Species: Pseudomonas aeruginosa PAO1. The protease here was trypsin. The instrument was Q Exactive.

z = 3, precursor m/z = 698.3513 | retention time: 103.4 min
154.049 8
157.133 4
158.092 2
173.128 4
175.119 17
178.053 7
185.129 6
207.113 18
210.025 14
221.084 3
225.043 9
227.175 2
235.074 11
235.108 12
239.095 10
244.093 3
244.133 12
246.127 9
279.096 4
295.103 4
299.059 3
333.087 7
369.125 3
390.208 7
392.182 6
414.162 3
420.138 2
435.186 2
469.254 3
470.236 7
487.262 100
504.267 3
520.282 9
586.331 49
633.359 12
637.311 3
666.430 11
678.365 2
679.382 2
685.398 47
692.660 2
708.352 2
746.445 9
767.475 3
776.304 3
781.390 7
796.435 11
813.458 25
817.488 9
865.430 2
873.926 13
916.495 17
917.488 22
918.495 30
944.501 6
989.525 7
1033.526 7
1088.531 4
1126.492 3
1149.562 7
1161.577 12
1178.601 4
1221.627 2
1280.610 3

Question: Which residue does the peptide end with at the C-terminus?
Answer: Arginine, R.

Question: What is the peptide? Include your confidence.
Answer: IKDYILAGDC[+57.0215]MQVVPSQR
How sure: very likely
Lower-ranked matches: n/a

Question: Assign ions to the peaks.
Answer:
* 175.119 = y1
* 390.208 = y3
* 487.262 = y4
* 244.133 = y4^2+
* 586.331 = y5
* 685.398 = y6
* 813.458 = y7
* 944.501 = y8
* 520.282 = b4
* 633.359 = b5
* 746.445 = b6
* 817.488 = b7
* 989.525 = b9
* 1149.562 = b10
* 1280.610 = b11
* 158.092 = y1-17
* 469.254 = y4-18
* 470.236 = y4-17
* 796.435 = y7-17
* 157.133 = int LA-28
* 185.129 = int LA
* 227.175 = int IL
* 244.093 = int AGD
* 279.096 = int DY
* 333.087 = int GDC[+57.0215]
* 392.182 = int DYI
* 420.138 = int C[+57.0215]MQ

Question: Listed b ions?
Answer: b4, b5, b6, b7, b9, b10 and b11.